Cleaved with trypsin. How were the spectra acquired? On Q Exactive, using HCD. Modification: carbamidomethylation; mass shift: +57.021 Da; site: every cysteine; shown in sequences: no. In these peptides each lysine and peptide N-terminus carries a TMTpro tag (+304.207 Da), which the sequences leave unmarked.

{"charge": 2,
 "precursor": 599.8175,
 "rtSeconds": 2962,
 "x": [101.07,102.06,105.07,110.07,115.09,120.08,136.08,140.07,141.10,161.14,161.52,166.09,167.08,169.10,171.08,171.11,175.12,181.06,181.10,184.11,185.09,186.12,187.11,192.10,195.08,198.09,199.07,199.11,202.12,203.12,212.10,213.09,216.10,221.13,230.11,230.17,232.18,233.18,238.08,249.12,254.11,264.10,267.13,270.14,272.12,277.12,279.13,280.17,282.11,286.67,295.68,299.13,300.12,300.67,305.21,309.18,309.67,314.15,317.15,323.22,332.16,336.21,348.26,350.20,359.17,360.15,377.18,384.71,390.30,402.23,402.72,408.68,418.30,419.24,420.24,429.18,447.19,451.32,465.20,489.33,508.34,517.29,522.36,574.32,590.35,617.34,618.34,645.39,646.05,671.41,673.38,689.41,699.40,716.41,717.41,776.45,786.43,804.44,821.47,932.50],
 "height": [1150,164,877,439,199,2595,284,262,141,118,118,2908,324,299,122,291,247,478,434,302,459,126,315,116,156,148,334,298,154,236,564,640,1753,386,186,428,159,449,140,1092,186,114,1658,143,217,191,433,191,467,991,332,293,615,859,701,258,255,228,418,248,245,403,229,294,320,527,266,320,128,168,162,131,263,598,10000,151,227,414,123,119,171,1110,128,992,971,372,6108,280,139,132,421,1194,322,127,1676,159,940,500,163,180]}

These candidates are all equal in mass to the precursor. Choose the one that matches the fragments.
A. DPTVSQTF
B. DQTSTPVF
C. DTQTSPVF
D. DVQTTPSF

A
b and y ions with a match: 8 for A, 2 for B, 2 for C and 2 for D.

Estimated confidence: high, 99%
Marked peaks:
m/z 166.09: y1
m/z 267.13: y2
m/z 420.24: b1
m/z 517.29: b2
m/z 618.34: b3
m/z 717.41: b4
m/z 804.44: b5
m/z 932.50: b6
m/z 249.12: y2-H2O
m/z 377.18: y3-H2O
m/z 465.20: y4-NH3
m/z 699.40: b4-H2O
m/z 786.43: b5-H2O
m/z 590.35: a3
m/z 689.41: a4
m/z 776.45: a5
m/z 169.10: int. VS-H2O
m/z 171.11: int. PT-CO
m/z 181.10: int. PT-H2O
m/z 187.11: int. VS
m/z 198.09: int. SQ-H2O
m/z 199.11: int. PT
m/z 202.12: int. QT-CO
m/z 212.10: int. QT-H2O
m/z 216.10: int. SQ
m/z 230.11: int. QT
m/z 299.13: int. SQT-H2O
m/z 317.15: int. SQT
m/z 101.07: Imm-Q
m/z 120.08: Imm-F
m/z 305.21: whole tag